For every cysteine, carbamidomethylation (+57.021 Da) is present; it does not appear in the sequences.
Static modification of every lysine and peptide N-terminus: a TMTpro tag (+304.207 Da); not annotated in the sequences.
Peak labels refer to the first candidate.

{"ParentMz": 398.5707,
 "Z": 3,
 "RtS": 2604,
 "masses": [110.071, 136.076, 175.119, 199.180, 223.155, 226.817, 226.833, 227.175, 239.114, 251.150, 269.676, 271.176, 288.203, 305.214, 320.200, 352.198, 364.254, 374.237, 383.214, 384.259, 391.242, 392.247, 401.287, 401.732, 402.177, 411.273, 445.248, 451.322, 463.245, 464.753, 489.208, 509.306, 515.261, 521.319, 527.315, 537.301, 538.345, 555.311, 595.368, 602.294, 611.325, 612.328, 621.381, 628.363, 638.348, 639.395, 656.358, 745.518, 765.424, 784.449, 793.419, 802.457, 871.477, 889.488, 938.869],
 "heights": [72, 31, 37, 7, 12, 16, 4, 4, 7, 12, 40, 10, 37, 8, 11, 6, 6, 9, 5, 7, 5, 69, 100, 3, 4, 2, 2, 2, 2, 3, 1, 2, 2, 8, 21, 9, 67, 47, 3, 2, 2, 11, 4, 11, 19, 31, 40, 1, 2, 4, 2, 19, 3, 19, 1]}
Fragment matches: 175.119: y1 | 288.203: y2 | 401.287: y3 | 538.345: y4 | 269.676: y4^2+ | 639.395: y5 | 320.200: y5^2+ | 802.457: y6 | 401.732: y6^2+ | 392.247: b1 | 555.311: b2 | 656.358: b3 | 793.419: b4 | 271.176: y2-17 | 384.259: y3-17 | 521.319: y4-17 | 621.381: y5-18 | 784.449: y6-18 | 537.301: b2-18 | 638.348: b3-18 | 364.254: a1 | 527.315: a2 | 628.363: a3 | 765.424: a4 | 199.180: int(II-28) | 223.155: int(HI-28) | 227.175: int(II) | 239.114: int(TH) | 251.150: int(HI) | 352.198: int(THI) | 402.177: int(YTH) | 515.261: int(YTHI) | 110.071: H immonium | 136.076: Y immonium | 305.214: cleaved tag
Rank 1: SYTHIIR (confidence 99%)
PTMs: only the fixed ones; Mass error: +1.1 ppm; Matched intensity: 89%; Backbone bonds with an ion: 6 of 6; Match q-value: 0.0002

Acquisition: Digestion was done with trypsin. Spectra from Orbitrap Fusion Lumos.